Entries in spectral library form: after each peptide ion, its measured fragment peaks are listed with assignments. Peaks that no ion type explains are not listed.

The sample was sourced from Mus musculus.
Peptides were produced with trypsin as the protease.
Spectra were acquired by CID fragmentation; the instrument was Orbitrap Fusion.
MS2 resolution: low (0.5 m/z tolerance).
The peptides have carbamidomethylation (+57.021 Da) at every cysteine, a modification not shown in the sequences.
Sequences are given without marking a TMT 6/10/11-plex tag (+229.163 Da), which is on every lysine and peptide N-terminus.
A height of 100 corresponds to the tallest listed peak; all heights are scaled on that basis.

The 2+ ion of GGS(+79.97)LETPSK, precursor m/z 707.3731
413.22 [4] b3-H3PO4
560.34 [6] y3
658.39 [100] prec-H3PO4 2+
661.38 [4] y4
698.61 [19] prec-H2O 2+
753.46 [3] b5
836.23 [2] b6-H2O
903.56 [4] y6
Estimated confidence: 98%

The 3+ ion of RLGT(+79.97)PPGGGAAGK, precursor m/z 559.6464
320.32 [15] b4-H3PO4 2+
422.23 [2] y8 2+
433.44 [2] y2
470.86 [100] y9 2+
504.36 [3] y3
527.11 [43] prec-H3PO4 3+
639.47 [32] b4-H3PO4
640.42 [9] b4-H3PO4 isotope
737.45 [5] b4
940.52 [4] y9
941.59 [2] y9 isotope
Estimated confidence: 99%